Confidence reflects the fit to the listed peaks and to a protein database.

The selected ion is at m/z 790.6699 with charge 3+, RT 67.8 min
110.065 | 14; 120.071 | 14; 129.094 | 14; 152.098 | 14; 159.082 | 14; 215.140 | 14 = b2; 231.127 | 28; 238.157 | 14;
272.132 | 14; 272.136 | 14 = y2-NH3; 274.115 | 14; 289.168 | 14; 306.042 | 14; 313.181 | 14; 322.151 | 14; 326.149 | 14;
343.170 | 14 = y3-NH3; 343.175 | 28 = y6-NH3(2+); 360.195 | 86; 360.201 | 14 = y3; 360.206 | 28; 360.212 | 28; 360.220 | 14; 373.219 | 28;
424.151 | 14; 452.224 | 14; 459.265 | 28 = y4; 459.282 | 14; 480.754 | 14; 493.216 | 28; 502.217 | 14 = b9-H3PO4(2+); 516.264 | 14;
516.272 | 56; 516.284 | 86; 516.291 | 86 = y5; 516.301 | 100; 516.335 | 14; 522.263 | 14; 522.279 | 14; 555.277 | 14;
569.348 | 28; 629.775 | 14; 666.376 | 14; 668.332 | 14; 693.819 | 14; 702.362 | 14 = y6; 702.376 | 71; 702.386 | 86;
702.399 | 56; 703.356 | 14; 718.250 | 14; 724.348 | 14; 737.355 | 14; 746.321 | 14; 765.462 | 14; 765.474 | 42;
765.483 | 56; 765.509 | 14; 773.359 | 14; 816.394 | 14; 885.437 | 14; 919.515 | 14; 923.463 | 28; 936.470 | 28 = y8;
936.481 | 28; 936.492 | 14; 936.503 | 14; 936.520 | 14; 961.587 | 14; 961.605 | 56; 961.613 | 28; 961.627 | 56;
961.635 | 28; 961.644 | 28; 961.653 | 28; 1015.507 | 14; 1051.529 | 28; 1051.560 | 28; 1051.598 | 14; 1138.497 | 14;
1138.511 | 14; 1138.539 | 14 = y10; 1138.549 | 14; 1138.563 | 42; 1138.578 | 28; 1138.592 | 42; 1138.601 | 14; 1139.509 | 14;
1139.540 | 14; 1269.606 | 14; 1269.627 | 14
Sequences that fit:
* LTGKHETS(ph)S(ph)MSDFSWGVANR 0.20
* LTGKHET(ph)SS(ph)MSDFSWGVANR 0.15
* LT(ph)GKHETSS(ph)MSDFSWGVANR 0.15
* LTGKHET(ph)S(ph)SMSDFSWGVANR 0.15
Localization is not certain.
Precursor neutral mass: 2368.988 Da

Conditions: Taxon: Chlamydomonas reinhardtii. The protease here was trypsin. The instrument used was TripleTOF 5600.